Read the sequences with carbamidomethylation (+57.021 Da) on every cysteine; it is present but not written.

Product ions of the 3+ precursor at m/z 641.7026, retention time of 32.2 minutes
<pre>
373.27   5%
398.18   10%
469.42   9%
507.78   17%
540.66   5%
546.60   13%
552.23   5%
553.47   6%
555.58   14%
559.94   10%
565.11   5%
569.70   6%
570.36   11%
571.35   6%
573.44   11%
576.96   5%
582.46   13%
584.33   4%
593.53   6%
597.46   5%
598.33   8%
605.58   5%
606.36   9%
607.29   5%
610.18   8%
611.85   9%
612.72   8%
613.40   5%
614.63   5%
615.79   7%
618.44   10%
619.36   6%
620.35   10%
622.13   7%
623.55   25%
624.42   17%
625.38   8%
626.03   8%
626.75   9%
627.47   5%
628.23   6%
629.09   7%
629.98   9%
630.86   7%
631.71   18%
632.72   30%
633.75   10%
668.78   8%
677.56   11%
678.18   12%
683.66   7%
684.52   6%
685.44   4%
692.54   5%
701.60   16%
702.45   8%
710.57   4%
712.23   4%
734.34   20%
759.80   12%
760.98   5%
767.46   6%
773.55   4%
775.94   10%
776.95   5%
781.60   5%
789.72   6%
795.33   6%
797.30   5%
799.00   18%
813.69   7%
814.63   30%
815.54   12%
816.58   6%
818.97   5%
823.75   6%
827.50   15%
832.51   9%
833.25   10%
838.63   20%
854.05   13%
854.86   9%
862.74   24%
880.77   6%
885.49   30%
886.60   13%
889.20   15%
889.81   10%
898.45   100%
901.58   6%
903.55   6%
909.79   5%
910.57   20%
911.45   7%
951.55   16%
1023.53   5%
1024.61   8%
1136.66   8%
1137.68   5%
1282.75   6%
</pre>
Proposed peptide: KAQEIAPGDKAIQAELLK, firm, 99%
Chemical formula: C85H147N23O27; Monoisotopic mass: 1922.0837 Da; Matched intensity: 38%; Precursor neutral mass: 1922.086 Da; Order not fixed by the main ion series: Q3-E4, P7-G8, A14-E15, L17-K18
Identified fragments:
y3	373.27
y9^2+	507.78
b11-H2O^2+	546.60
y10^2+	565.11
b5	570.36
y5	573.44
b12^2+	611.85
y13^2+	677.56
y6	701.60
y6 isotope	702.45
y14^2+	734.34
b15^2+	775.94
y7	814.63
y7 isotope	815.54
b16^2+	832.51
y16^2+	862.74
y8	885.49
y8 isotope	886.60
b17^2+ or y17-H2O^2+	889.20
y17^2+	898.45
b9	910.57
b9 isotope	911.45
y12	1282.75

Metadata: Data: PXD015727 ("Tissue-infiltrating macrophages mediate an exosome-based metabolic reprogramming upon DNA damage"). The sample under study is from Mus musculus. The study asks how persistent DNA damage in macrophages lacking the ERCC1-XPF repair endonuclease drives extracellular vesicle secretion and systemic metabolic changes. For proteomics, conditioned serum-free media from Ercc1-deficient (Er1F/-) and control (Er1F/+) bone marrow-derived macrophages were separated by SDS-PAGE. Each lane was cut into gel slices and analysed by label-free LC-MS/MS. The sample: run type: fraction series; material: bone marrow-derived macrophage conditioned medium; medium: serum-free medium; time: 24 hours culture; extract: SDS-PAGE gel slices, in-gel trypsin digest. The peptides come from proteins digested with trypsin. MS/MS acquired on LTQ Orbitrap. MS2 resolution: low (0.5 m/z tolerance).